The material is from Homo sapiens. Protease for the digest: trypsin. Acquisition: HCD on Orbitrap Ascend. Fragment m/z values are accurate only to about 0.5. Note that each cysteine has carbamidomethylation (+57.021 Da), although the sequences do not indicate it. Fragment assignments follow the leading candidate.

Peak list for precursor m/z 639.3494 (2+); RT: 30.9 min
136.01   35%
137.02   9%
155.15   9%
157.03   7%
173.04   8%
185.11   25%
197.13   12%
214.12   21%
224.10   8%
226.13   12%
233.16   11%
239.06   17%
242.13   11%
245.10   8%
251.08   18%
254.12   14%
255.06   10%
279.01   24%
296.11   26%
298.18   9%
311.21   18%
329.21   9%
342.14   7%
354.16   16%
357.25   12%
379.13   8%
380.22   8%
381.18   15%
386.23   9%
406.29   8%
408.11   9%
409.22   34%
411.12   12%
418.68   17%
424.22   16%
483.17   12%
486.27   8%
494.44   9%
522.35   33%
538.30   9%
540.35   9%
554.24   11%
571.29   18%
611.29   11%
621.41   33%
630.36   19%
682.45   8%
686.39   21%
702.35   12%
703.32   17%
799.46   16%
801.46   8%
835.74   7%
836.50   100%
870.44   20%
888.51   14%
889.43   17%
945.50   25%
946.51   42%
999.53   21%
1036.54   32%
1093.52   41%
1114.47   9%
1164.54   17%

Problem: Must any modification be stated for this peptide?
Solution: Yes, this peptide has a heavy SILAC label on K11.

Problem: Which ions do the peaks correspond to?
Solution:
mz,ion
155.15,y1
354.16,y3
483.17,y4
611.29,y5
836.50,y7
418.68,y7++
1036.54,y9
242.13,b2
329.21,b3
224.10,b2-H2O
311.21,b3-H2O
424.22,b4-H2O
522.35,b5-NH3
214.12,a2
630.36,p-H2O++

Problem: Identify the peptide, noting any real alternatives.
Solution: QLSLPQQEAQK[+8.0142]
Assignment confidence: very high

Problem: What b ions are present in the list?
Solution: b2 and b3.

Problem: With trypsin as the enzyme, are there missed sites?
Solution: No site was missed.

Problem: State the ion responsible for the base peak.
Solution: m/z 836.50 represents y7, namely the last 7 residues (PQQEAQK), charge 1+.

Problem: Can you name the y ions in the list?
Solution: y1, y3, y4, y5, y7 and y9.